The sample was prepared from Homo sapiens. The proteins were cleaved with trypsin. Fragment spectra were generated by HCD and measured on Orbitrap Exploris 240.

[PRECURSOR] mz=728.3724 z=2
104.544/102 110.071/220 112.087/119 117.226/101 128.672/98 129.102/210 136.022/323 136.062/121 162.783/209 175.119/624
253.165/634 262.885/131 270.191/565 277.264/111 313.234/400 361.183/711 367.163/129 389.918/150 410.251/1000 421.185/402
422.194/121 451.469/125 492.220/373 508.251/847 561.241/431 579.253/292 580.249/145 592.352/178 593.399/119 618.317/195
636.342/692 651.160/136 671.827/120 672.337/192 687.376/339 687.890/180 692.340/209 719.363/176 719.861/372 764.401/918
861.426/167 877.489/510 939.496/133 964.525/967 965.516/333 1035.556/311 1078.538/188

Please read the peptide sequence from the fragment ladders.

Given a precursor m/z of 728.3724 and a charge of 2+, the neutral mass equals 1454.730 Da.

y series, read from the C-terminus, beginning at water plus a proton (19.018):
y1 175.119: +156.101 = R
y? 361.183: +186.064 = a gap that may be W, or A + D, or E + G (this step gives no order)
y? 508.251: +147.068 = F
y? 636.342: +128.091 = K
y? 764.401: +128.059 = Q
y? 877.489: +113.088 = L/I
y? 964.525: +87.036 = S
y? 1035.556: +71.031 = A
The whole peptide (MH+) lies 420.18 above the last y ion, matching an unassigned stretch

Series: b; read from: N-terminus; start: a proton (1.007):
b2 270.191: +269.184 = a gap that may be L/I + R (this step gives no order)
b3 421.185: +150.994 = C(+47.98)
b4 492.220: +71.035 = A
b5 579.253: +87.033 = S
b6 692.340: +113.087 = L/I

Result: [269.184 Da]C[Trioxidation]ASLQKF[186.064 Da]R, incomplete where a mass is shown. Any L could be I.

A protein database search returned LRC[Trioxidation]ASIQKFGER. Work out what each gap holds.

LR accounts for the 269.184 gap (calc. 269.185).
GE accounts for the 186.064 gap (calc. 186.064).
Peptide mass: 1454.730 Da (calculated).

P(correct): 0.90
Ions assigned:
ion	m/z
y1 +R	175.119
y3 +GE	361.183
y4 +F	508.251
y5 +K	636.342
y6 +Q	764.401
y7 +I	877.489
y8 +S	964.525
y9 +A	1035.556
y11 2+ +RC[Trioxidation]	671.827
b2 +LR	270.191
b3 +C[Trioxidation]	421.185
b4 +A	492.220
b5 +S	579.253
b6 +I	692.340
b2-NH3	253.165
b5-H2O	561.241
b9-NH3	1078.538
parent-H2O 2+	719.363
parent-NH3 2+	719.861
imm. R-NH3	112.087